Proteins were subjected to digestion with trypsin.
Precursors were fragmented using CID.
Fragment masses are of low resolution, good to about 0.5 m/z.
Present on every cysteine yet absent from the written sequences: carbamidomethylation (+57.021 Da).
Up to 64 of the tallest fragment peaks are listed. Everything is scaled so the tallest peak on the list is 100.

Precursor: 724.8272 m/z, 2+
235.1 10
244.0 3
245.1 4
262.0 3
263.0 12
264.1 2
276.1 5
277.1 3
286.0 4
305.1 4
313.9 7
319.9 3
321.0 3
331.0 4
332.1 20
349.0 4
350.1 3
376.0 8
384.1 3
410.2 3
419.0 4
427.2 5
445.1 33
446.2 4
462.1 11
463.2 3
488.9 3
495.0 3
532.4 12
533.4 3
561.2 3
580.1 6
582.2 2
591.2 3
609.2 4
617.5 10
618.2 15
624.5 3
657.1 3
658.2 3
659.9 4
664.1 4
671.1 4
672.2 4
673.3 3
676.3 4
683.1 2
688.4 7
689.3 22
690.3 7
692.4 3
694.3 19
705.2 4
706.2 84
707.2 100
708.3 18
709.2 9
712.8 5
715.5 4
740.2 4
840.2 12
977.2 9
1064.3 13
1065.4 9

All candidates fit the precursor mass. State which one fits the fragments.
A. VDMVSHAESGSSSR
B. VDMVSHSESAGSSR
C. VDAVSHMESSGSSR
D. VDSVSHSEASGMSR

Candidate C. Matched b and y ions stand at 8 for A, 5 for B, 14 for C and 3 for D.

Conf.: high, 99%
Ion assignments: 262.0 (y_2); 349.0 (y_3); 580.1 (y_6); 709.2 (y_7); 840.2 (y_8); 977.2 (y_9); 1064.3 (y_10); 618.2 (y_12^2+); 286.0 (b_3); 609.2 (b_6); 740.2 (b_7); 244.0 (y_2-H2O); 245.1 (y_2-NH3); 331.0 (y_3-H2O); 332.1 (y_3-NH3); 591.2 (b_6-H2O); 1065.4 (y_10 isotope)